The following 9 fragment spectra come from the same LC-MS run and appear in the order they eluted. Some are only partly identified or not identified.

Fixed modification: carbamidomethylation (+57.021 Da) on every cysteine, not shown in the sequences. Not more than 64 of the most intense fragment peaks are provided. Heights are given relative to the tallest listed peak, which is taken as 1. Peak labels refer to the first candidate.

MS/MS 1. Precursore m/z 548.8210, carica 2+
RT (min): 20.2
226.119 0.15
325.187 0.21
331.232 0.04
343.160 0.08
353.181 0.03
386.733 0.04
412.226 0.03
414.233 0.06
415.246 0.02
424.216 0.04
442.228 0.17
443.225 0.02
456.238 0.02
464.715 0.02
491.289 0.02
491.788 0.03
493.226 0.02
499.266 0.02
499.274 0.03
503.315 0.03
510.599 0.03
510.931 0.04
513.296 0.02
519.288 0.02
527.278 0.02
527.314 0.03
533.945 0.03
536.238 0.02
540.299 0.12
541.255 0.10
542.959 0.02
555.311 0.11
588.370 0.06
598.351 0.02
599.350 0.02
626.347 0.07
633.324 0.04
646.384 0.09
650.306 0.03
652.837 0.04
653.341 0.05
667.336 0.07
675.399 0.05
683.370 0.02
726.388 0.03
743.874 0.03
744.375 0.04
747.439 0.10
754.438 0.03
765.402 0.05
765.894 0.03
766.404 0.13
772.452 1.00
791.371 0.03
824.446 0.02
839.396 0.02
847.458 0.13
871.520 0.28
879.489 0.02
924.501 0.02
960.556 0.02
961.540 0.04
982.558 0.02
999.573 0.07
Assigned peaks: y(3) (331.232), y(6) (588.370), y(7) (675.399), y(8) (772.452), y(8) 2+ (386.733), y(9) (871.520), y(10) (999.573), b(2) (226.119), b(3) (325.187), b(7) (667.336), b(8) (766.404), b(9) (879.489), y(8)-H2O (754.438), y(10)-NH3 (982.558), y(10)-H2O 2+ (491.289), b(7)-NH3 (650.306), precursor-NH3 2+ (540.299), int. PSSA (343.160), int. PSSAV (442.228), int. PSSAVI (555.311)
Putative IDs:
#1 PQVPSSAVIAK 99%
Calculated mass: 1095.6288 Da
Intensity explained: 62%
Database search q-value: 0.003

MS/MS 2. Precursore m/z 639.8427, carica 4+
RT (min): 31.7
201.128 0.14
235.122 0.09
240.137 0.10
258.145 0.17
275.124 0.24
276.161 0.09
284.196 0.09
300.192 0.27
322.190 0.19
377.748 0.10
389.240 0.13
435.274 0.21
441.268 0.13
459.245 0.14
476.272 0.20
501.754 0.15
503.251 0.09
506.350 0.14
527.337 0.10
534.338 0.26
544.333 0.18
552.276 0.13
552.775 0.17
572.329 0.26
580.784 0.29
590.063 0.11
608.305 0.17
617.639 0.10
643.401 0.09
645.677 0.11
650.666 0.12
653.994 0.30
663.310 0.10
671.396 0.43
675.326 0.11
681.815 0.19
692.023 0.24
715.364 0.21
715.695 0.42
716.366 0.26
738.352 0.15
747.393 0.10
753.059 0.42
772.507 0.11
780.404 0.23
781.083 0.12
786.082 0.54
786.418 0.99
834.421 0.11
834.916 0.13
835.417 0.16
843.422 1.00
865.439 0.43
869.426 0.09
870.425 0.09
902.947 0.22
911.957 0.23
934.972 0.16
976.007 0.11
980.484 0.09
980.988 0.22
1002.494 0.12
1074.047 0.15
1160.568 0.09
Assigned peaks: y(2) (276.161), y(3) (389.240), y(4) (476.272), y(8) (865.439), y(9) (1002.494), y(9) 2+ (501.754), y(10) 2+ (552.276), y(11) (1160.568), y(11) 2+ (580.784), y(13) 2+ (681.815), y(14) 2+ (738.352), y(16) 2+ (843.422), y(17) 2+ (911.957), y(17) 3+ (608.305), y(18) 2+ (980.484), y(18) 3+ (653.994), y(20) 3+ (715.364), y(21) 3+ (753.059), y(22) 3+ (786.082), b(3) (300.192), y(2)-H2O (258.145), y(4)-NH3 (459.245), y(16)-H2O 2+ (834.421), y(16)-NH3 2+ (834.916), y(17)-H2O 2+ (902.947), int. HH (275.124), int. VLA (284.196), y(10) 2+ isotope (552.775), y(20) 3+ isotope (715.695), y(22) 3+ isotope (786.418), y(16)-NH3 2+ isotope (835.417)
Putative IDs:
#1 TVVLAIHHPLLSN[+0.9840]GTHGGQFSLEK 98%
Calculated mass: 2555.3496 Da
Intensity explained: 62%
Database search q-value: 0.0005

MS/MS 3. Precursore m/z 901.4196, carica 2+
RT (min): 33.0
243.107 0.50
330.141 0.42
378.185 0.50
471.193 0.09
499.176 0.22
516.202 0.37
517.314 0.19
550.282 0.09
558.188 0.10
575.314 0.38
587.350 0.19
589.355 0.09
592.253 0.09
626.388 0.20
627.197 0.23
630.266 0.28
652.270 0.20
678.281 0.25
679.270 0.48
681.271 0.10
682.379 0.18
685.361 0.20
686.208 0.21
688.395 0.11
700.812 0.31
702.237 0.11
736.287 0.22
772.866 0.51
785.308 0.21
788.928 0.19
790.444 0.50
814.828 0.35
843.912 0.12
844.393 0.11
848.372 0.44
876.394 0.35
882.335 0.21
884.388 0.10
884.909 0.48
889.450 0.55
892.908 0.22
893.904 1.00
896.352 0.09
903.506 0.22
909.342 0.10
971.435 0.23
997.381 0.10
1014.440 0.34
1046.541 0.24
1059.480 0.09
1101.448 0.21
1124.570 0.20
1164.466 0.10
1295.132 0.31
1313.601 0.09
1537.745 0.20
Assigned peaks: y(5) (587.350), y(6) (688.395), y(15) 2+ (844.393), b(2) (243.107), b(3) (330.141), b(5) (516.202), b(6) (679.270), b(7) (736.287), b(5)-NH3 (499.176), precursor-NH3 2+ (892.908)
Putative IDs:
#1 NQSN[+0.9840]AYGNYTTAILDR 85%
#2 NQSNAYGN[+0.9840]YTTAILDR 5%
Calculated mass: 1800.8279 Da
Intensity explained: 20%
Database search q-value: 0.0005

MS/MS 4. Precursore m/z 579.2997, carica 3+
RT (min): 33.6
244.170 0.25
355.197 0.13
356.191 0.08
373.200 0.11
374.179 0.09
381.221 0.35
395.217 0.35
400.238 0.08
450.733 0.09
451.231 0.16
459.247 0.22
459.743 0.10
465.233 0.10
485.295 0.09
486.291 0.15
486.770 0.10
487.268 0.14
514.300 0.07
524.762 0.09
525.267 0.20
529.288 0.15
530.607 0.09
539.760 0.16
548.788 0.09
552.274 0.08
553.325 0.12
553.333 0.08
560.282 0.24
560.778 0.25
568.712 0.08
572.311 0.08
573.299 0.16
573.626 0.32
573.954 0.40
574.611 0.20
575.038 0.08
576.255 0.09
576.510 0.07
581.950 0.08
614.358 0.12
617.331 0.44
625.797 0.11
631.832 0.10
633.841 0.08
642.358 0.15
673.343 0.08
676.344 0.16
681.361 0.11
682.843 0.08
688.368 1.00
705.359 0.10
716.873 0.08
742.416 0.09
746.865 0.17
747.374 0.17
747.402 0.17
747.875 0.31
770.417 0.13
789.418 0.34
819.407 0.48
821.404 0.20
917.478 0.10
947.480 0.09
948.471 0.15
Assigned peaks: y(2) (244.170), y(4) (486.291), y(5) (617.331), y(6) (688.368), y(7) (819.407), y(8) (947.480), b(3) (400.238), b(5) (642.358), b(6) (789.418), b(6) 2+ (395.217), b(7) (917.478), b(7) 2+ (459.247), b(8) 2+ (524.762), b(9) 2+ (560.282), b(10) 2+ (625.797), b(12) 2+ (746.865), y(3)-H2O (355.197), y(8)-H2O 2+ (465.233), b(7)-NH3 2+ (450.733), b(11)-H2O 2+ (673.343), a(5) (614.358), precursor-H2O 3+ (573.299), precursor-NH3 3+ (573.626)
Putative IDs:
#1 KRN[+0.9840]EIFQMAMLEPK 95%
Calculated mass: 1734.8797 Da
Intensity explained: 49%
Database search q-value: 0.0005

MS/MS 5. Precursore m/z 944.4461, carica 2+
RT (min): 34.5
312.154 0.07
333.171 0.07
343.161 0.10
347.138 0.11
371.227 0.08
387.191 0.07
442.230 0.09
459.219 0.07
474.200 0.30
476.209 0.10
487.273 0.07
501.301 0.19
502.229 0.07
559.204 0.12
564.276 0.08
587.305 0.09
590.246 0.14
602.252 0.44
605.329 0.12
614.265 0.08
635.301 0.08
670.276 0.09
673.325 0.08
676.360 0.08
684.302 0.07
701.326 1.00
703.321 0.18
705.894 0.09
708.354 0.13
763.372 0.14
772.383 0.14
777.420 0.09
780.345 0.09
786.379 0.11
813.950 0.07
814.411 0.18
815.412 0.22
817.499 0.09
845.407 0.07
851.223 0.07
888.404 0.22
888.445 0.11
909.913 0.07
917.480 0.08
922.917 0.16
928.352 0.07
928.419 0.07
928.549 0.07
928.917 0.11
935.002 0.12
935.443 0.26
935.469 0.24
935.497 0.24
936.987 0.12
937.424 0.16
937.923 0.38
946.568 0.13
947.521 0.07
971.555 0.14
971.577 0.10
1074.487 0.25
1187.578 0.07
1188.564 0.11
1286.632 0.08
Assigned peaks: y(8) (888.404), y(9) (1074.487), y(10) (1187.578), y(11) (1286.632), y(14) 2+ (845.407), b(4) (474.200), b(5) (602.252), b(6) (701.326), b(7) (814.411), y(11)-NH3 2+ (635.301), y(13)-NH3 2+ (763.372), b(6)-NH3 (684.302), precursor-H2O 2+ (935.443)
Putative IDs:
#1 [+26.0157]-DGFQQVIWTDDATHTK 40%

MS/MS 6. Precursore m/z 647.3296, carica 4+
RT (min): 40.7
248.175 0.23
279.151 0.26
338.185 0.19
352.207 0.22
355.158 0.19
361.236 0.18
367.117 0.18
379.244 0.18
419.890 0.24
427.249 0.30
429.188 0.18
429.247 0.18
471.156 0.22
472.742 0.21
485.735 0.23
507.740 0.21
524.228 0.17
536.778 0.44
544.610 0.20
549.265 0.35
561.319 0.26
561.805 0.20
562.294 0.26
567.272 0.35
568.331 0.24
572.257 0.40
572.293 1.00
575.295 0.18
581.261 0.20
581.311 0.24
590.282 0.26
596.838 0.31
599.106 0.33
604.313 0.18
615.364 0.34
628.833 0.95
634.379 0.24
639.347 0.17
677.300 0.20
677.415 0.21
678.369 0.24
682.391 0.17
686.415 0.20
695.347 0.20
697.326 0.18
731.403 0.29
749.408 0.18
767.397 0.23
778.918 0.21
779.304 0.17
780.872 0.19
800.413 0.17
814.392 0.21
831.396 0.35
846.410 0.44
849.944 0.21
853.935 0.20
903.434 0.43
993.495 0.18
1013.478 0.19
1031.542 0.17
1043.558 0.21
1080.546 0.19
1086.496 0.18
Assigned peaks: y(7) (831.396), y(8) 2+ (472.742), y(10) 2+ (536.778), y(11) 2+ (572.293), y(12) 2+ (628.833), y(13) 2+ (678.369), b(5) (568.331), b(7) (846.410), b(8) (903.434), y(7)-CH4SO (767.397), y(12)-CH4SO 2+ (596.838), b(9)-H2O (1013.478), b(9)-NH3 2+ (507.740), b(10)-NH3 2+ (572.257)
Putative IDs:
#1 GFLHLYN[+0.9840]GQEAVLAGALHAM[+15.9949]DLTK 85%
Calculated mass: 2585.2948 Da
Intensity explained: 34%
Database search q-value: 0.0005

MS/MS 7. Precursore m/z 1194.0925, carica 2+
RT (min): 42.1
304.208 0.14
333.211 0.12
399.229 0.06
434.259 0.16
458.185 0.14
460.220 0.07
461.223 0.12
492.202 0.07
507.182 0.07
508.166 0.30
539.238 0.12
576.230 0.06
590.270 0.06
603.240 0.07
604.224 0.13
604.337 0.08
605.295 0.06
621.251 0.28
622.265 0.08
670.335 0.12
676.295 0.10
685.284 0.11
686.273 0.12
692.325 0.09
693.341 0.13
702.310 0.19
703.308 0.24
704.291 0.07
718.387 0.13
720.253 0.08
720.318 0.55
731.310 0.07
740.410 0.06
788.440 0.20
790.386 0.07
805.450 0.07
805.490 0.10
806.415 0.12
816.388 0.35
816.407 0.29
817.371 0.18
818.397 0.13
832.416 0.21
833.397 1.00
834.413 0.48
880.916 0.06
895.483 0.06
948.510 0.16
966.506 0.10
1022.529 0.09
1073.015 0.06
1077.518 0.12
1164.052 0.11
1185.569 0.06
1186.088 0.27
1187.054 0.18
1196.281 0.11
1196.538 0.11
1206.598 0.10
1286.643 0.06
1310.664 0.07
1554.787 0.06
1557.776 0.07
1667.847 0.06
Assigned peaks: y(3) (333.211), y(4) (434.259), y(9) (948.510), y(12) (1310.664), y(14) (1554.787), y(15) (1667.847), y(18) 2+ (1022.529), b(4) (458.185), b(5) (621.251), b(6) (720.318), b(7) (833.397), b(9) (1077.518), b(5)-H2O (603.240), b(5)-NH3 (604.224), b(6)-H2O (702.310), b(7)-NH3 (816.388), a(6) (692.325), precursor-NH3 2+ (1185.569), int. PFNT (460.220), int. DN[+0.9840]NY (508.166)
Putative IDs:
#1 LDN[+0.9840]NYVLPFNTFTQEGVTVSK 60%
#2 LDNN[+0.9840]YVLPFNTFTQEGVTVSK 30%

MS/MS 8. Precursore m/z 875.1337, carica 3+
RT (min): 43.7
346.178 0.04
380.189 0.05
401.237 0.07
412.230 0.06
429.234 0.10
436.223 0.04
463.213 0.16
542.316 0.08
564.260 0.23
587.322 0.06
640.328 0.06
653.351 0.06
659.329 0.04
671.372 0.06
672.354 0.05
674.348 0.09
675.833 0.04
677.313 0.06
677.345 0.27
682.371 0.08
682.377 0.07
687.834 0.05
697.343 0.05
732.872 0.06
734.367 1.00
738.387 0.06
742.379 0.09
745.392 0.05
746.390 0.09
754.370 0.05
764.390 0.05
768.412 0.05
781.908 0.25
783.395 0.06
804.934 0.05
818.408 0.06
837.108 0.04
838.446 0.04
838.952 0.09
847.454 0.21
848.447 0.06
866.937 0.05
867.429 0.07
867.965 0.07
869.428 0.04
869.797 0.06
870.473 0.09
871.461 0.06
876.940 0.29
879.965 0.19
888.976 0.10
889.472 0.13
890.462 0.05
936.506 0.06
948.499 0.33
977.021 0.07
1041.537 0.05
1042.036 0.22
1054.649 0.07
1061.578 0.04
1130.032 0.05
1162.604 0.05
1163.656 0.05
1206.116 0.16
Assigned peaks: y(5) (463.213), y(6) (564.260), y(7) (677.345), y(8) (734.367), y(9) (847.454), y(10) (948.499), y(11) (1061.578), y(17) 2+ (867.965), y(19) 2+ (977.021), y(20) 2+ (1041.537), y(22) 2+ (1162.604), y(23) 2+ (1206.116), b(4) (429.234), b(5) (542.316), b(8) (889.472), b(13) 2+ (746.390), b(14) 2+ (781.908), b(15) 2+ (838.446), b(16) 2+ (888.976), y(7)-H2O (659.329), b(6)-H2O (653.351), b(8)-H2O (871.461), b(16)-H2O 2+ (879.965), b(17)-H2O 2+ (936.506), a(4) (401.237), int. PFT (346.178)
Putative IDs:
#1 VISEIEFAKPFTEALTIGITGSN[+0.9840]GK 90%
Calculated mass: 2622.3792 Da
Intensity explained: 60%
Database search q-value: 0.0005

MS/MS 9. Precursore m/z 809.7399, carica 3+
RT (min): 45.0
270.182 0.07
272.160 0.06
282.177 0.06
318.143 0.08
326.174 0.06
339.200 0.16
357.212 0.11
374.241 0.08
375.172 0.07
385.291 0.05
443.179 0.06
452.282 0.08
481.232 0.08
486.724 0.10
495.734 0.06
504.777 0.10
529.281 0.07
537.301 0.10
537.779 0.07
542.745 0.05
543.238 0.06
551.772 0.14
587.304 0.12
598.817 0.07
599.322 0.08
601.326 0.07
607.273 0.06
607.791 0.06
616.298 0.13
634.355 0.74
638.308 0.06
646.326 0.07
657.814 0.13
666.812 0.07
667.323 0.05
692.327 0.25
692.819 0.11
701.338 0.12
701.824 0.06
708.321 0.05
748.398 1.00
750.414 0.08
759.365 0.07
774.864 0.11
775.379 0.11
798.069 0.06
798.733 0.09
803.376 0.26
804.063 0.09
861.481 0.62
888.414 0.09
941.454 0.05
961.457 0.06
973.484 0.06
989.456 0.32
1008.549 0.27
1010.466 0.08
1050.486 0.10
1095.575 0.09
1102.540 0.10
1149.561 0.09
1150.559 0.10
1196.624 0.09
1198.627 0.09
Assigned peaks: y(3) (374.241), y(4) (537.301), y(5) (634.355), y(6) (748.398), y(7) (861.481), y(8) (1008.549), y(8) 2+ (504.777), y(9) (1095.575), y(10) (1196.624), y(10) 2+ (598.817), b(5) (587.304), b(7) (803.376), b(8) (989.456), b(9) (1102.540), b(9) 2+ (551.772), b(10) 2+ (616.298), b(11) 2+ (666.812), y(3)-NH3 (357.212), b(8)-NH3 2+ (486.724), b(11)-H2O 2+ (657.814), b(12)-H2O 2+ (701.338), b(12)-NH3 2+ (701.824), b(13)-H2O 2+ (774.864), a(7) (775.379), a(8) (961.457), precursor-NH3 3+ (804.063), y(10) 2+ isotope (599.322)
Putative IDs:
#1 N[+0.9840]KTELDTWIETSFLNPYNIK 98%
Calculated mass: 2426.2006 Da
Intensity explained: 65%
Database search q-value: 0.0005

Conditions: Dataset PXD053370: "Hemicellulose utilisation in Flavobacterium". organism=Flavobacterium sp. F52. Sample conditions: strain: DSM2064 (UW101); material: whole cells; medium: minimal A medium with xyloglucan. Peptides were generated by digestion with trypsin. The spectra were recorded on Orbitrap Fusion.